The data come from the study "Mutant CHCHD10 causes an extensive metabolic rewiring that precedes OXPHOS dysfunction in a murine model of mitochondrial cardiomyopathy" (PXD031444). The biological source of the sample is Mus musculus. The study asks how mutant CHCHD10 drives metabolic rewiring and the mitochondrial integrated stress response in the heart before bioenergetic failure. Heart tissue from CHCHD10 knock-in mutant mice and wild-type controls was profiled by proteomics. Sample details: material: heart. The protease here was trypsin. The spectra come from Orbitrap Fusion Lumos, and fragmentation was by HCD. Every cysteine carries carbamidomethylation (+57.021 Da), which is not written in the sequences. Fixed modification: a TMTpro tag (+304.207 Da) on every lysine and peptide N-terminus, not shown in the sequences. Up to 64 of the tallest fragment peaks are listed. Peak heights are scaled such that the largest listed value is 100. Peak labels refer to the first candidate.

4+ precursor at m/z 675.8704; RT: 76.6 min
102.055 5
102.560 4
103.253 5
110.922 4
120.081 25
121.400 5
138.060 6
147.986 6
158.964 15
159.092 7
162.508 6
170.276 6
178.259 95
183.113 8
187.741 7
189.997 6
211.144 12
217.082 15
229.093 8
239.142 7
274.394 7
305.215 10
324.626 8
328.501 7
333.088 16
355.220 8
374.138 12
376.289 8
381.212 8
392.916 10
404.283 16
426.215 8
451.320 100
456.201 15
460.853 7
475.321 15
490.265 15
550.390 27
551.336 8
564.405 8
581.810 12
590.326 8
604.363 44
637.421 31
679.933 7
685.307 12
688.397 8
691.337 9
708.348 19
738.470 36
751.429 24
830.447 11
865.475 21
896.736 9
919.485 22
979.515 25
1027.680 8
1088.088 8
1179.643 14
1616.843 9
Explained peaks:
y1	451.320
y2	550.390
y3	637.421
y4	738.470
b1	404.283
b2	475.321
b3	604.363
b4	751.429
b5	865.475
b6	979.515
b8	1179.643
a1	376.289
int(PL)	211.144
int(SE)	217.082
int(NN)	229.093
int(PLSEEE)	685.307
imm(E)	102.055
imm(F)	120.081
cleaved tag	305.215
Candidates:
- VAEFNNVTPLSEEEVTSVK (confidence 0.99)
PTMs: only the fixed ones
Elemental formula: C107[13C]14H196N24[15N]4O40
Intensity explained: 50%
Bonds covered: 11 of 18
From protein: Microtubule-associated protein 4 (Map4, P27546)
Position in protein: 496-514
Taxon: Mus musculus